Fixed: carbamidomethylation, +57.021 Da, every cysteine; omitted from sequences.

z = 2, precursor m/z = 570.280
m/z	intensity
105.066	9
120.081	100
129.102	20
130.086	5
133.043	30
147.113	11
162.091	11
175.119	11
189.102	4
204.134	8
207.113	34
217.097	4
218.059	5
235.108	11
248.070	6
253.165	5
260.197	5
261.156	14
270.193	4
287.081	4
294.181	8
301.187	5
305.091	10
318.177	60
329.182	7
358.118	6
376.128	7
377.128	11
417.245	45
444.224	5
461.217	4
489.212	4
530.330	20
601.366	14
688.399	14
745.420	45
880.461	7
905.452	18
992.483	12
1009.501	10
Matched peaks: 120.081 [imm. F], 318.177 [y(4)+], 417.245 [y(5)+], 745.420 [y(9)+], 207.113 [a(2)+], 133.043 [imm. C(cam)], 129.102 [y(1)-H2O+], 530.330 [y(6)+], 905.452 [y(10)+], 261.156 [y(3)+], 688.399 [y(8)+], 601.366 [y(7)+], 992.483 [y(11)+], 235.108 [b(2)+], 147.113 [y(1)+], 377.128 [b(3)-H2O+], 305.091 [int SCG], 204.134 [y(2)+], 329.182 [int GSAI], 376.128 [int CGSA], 248.070 [int SC], 218.059 [int CG], 444.224 [y(10)-H2O++], 301.187 [y(7)++], 130.086 [y(1)-NH3+], 287.081 [int SCG-H2O], 217.097 [b(2)-H2O+]
Proposed sequence: FSCGSAIVGGGK (prob. 0.99)
Intensity explained: 85% | Observed mass: 1138.545 Da

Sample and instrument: Species sampled: Homo sapiens. Sample conditions: clinical group: histologically normal; time: adult; material: esophagus; extract: basic reversed-phase peptide fractionation; method: basic reversed-phase fractionation, LTQ Orbitrap Velos; fraction: 10. The fragmentation method was HCD.